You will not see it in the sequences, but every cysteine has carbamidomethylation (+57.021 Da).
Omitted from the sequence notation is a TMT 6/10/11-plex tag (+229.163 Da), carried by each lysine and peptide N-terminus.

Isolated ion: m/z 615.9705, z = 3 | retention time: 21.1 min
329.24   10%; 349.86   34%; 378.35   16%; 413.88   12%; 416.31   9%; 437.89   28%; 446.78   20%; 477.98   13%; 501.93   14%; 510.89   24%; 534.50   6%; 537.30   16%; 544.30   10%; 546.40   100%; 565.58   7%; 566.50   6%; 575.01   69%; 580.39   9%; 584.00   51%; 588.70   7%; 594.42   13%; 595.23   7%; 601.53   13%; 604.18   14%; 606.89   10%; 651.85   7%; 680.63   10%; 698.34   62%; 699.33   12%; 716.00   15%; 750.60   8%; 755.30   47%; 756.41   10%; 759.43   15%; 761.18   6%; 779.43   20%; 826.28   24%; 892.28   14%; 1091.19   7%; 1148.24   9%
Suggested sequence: M(ox)EDGTLQAGPGGASGPR, 99%
Modifications: oxidation on M1
Formula: C72[13C]4H125N22[15N]O28S
Precursor mass error: +0.4 ppm
Species: Homo sapiens
Fragment ions: 329.24 is y3; 349.86 is y8++; 378.35 is y9++; 413.88 is y10++; 416.31 is y4; 446.78 is b6++; 477.98 is y11++; 510.89 is b7++; 534.50 is y12++; 537.30 is b8-H2O++; 544.30 is y6; 546.40 is b8++; 565.58 is b9-H2O++; 575.01 is b9++; 601.53 is y7; 651.85 is b11++; 680.63 is b12++; 698.34 is y8; 699.33 is y8 M+1; 716.00 is b13++; 750.60 is b14-H2O++; 755.30 is y9; 756.41 is y9 M+1; 759.43 is b14++; 761.18 is b5-H2O; 779.43 is b5; 826.28 is y10; 892.28 is b6

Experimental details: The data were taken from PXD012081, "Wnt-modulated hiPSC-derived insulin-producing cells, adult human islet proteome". The biological source of the sample is Homo sapiens. The sample: run type: fraction series; material: hiPSC-derived pancreatic endocrine cells and adult pancreatic islets (mixed in TMT pool); extract: basic pH reversed-phase peptide fraction. Peptides were generated by digestion with trypsin. Fragmentation was carried out by CID, with Orbitrap Fusion as the instrument. Fragment m/z values are accurate only to about 0.5.